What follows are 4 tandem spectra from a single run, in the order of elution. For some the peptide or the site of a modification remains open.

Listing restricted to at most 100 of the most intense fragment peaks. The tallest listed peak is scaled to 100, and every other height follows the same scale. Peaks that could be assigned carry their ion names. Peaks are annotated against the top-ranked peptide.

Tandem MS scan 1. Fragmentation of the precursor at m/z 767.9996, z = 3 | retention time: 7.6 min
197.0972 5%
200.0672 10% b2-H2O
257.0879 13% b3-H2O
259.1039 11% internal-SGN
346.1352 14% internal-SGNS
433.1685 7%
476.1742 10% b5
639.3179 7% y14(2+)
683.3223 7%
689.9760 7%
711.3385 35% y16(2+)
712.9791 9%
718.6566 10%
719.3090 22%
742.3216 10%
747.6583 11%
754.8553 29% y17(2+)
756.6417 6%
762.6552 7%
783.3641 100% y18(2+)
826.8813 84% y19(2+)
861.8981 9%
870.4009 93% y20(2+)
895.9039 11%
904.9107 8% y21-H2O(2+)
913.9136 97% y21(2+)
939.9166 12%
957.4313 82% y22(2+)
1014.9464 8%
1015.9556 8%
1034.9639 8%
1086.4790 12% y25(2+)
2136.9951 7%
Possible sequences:
1. [Carbamyl]-SSGNSSSSGSGSGSTSAGSSSPGARR | 0.90
Mass error: -1.9 ppm
Backbone bonds with an ion: 9 of 25
Organism: Homo sapiens
Precursor neutral mass: 2300.977 Da
Order not shown by the fragments: S2-N4, G11-S12, G13-R26

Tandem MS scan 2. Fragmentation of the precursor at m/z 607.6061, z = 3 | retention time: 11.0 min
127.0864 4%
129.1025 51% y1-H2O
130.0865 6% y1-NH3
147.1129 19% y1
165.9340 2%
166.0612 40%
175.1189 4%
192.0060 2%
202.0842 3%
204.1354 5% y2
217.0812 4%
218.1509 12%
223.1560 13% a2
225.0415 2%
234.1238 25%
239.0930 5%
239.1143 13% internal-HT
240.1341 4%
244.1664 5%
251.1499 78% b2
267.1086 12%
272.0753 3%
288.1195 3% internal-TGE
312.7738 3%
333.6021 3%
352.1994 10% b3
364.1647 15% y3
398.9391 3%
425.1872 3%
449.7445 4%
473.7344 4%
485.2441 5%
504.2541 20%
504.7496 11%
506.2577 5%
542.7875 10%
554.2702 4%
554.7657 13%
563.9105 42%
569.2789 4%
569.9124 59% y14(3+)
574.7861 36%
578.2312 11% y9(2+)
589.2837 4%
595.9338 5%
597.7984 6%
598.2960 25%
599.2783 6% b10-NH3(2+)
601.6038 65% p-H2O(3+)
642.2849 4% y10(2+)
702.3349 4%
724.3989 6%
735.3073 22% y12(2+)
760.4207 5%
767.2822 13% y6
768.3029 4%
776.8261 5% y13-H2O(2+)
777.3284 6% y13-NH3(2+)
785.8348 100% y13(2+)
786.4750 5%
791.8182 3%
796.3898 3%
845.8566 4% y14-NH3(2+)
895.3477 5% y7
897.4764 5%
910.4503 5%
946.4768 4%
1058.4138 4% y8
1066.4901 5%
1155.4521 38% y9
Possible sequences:
1. IHTGEKPYQC[Carbamidomethyl]NEC[Carbamidomethyl]GK | 0.65
2. IHTGEKPYQC[Carbamidomethyl]NQ[Deamidated]C[Carbamidomethyl]GK | 0.10
3. IHTGEKPYQC[Carbamidomethyl]N[Deamidated]QC[Carbamidomethyl]GK | 0.10
Precursor neutral mass: 1819.796 Da

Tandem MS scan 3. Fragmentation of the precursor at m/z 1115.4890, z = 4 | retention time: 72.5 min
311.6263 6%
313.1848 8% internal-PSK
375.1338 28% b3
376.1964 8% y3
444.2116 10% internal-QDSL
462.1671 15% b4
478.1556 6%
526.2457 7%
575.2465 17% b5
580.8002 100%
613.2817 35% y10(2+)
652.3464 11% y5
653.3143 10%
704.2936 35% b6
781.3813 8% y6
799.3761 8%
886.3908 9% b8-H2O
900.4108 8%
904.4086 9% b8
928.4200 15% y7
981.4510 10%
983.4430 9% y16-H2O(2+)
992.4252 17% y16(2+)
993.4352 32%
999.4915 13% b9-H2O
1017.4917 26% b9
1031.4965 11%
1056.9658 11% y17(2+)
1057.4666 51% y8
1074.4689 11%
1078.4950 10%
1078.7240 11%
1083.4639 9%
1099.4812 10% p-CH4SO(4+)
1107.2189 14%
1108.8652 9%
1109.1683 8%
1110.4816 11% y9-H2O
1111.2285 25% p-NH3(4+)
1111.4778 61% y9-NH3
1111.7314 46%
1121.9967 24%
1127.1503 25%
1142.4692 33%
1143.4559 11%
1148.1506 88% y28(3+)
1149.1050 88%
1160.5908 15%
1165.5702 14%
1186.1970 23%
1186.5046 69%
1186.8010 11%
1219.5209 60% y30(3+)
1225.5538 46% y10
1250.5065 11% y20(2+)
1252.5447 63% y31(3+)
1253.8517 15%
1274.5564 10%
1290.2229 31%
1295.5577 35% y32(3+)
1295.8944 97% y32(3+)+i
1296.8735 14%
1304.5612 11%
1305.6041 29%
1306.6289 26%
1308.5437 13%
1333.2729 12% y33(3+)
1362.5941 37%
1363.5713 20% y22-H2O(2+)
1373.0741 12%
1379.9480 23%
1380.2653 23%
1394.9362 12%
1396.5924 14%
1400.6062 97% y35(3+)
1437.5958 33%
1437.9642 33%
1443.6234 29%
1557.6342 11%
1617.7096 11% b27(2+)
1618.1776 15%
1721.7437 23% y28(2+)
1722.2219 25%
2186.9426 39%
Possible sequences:
1. MQDSLEVTLPSKQEEEDEEEEEEEKDQPAEM[Oxidation]EYLNSR | 0.90
Mass error: +5.8 ppm
Backbone bonds with an ion: 17 of 36
Organism: Homo sapiens
Precursor neutral mass: 4457.927 Da
Order not shown by the fragments: M1-Q2, P10-D17, E22-Q27, P28-A29, Y33-L34, N35-R37

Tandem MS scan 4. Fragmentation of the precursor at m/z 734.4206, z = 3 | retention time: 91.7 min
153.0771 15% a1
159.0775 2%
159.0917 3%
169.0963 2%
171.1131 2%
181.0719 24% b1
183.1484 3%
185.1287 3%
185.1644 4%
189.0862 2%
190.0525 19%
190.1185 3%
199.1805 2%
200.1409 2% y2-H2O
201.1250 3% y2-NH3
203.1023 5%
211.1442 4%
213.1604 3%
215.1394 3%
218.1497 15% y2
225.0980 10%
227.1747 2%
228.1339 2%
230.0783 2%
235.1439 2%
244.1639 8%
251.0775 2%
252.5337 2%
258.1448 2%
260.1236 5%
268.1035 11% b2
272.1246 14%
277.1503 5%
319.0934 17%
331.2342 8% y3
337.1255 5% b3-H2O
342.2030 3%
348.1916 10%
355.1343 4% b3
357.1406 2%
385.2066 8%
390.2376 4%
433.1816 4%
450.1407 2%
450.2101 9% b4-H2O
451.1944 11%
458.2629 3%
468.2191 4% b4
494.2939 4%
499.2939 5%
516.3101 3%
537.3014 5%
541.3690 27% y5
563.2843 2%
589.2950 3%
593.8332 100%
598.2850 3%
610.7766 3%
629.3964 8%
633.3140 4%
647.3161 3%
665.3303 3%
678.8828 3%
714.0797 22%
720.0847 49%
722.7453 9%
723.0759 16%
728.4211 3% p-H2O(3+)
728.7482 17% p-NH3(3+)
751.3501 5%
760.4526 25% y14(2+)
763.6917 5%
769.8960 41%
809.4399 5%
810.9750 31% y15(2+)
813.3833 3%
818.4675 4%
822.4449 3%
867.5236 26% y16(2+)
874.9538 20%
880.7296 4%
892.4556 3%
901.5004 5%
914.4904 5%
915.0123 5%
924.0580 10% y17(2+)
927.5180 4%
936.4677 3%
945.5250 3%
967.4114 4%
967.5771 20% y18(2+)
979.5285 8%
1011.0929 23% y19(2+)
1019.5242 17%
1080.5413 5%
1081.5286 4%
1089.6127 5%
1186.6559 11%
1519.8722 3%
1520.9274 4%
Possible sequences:
1. [Carbamyl]-HSSLITPLQAVAQRDPIIAK | 0.90
Mass error: +3.3 ppm
Backbone bonds with an ion: 9 of 19
Organism: Homo sapiens
Precursor neutral mass: 2200.240 Da
Order not shown by the fragments: P7-D15, P16-I17, A19-K20

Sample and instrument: Species sampled: Homo sapiens. His10-SUMO-2 conjugates purified in one step under denaturing conditions, digested, and analysed by label-free LC-MS/MS on a Q Exactive. Recorded for this sample: strain: U2OS; treatment: hydroxyurea; time: 24 h; extract: His10-SUMO-2 conjugate purification (denaturing). Enzyme: trypsin. Fragmentation type: HCD.